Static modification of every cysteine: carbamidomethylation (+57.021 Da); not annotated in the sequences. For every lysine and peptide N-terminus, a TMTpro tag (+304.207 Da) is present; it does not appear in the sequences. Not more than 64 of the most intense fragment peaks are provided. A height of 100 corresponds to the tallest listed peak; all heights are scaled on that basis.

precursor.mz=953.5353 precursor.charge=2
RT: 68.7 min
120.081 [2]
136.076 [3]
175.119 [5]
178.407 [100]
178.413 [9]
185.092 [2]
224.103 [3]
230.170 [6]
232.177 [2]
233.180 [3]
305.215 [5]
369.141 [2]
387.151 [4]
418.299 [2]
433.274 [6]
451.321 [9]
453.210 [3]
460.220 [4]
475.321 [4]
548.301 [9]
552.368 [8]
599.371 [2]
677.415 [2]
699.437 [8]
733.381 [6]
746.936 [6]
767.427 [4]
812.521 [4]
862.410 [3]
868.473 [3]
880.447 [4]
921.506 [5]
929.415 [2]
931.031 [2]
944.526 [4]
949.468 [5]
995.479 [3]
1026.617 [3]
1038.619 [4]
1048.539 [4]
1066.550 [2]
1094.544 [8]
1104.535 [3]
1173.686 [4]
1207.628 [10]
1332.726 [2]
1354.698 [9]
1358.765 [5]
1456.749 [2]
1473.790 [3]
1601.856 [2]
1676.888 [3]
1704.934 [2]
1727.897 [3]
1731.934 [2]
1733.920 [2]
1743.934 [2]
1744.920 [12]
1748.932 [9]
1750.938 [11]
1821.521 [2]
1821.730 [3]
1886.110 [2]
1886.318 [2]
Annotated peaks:
120.081: imm(F)
305.215: intact tag
433.274: b1
451.321: y1
548.301: b2
552.368: y2
699.437: y3
733.381: b4
812.521: y4
880.447: b5
944.526: precursor-H2O 2+
995.479: b6
1026.617: y6
1066.550: a7
1094.544: b7
1173.686: y7
1207.628: b8
1354.698: b9
1358.765: y9
1473.790: y10
Best match: QDGQFS(+27.99)VLFTK
P(correct): 0.85
Next best: none of these (prob. 0.15)
Elemental formula: C75[13C]14H138N16[15N]4O25 | Precursor error: +3.5 ppm | Cleavages seen: 9 of 10 | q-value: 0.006 | Protein match: Alpha-2-HS-glycoprotein (AHSG, P12763) | Precursor neutral mass: 1905.056 Da | Residues whose order the peaks leave open: G3-Q4

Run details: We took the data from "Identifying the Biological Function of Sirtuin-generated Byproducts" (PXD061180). Species sampled: Homo sapiens. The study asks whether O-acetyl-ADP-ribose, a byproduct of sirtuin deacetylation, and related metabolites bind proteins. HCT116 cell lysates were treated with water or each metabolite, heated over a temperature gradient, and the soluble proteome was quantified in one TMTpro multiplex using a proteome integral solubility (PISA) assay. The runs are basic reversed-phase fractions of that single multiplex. Enzyme: trypsin. Acquisition details: instrument Orbitrap Fusion Lumos, fragmentation HCD.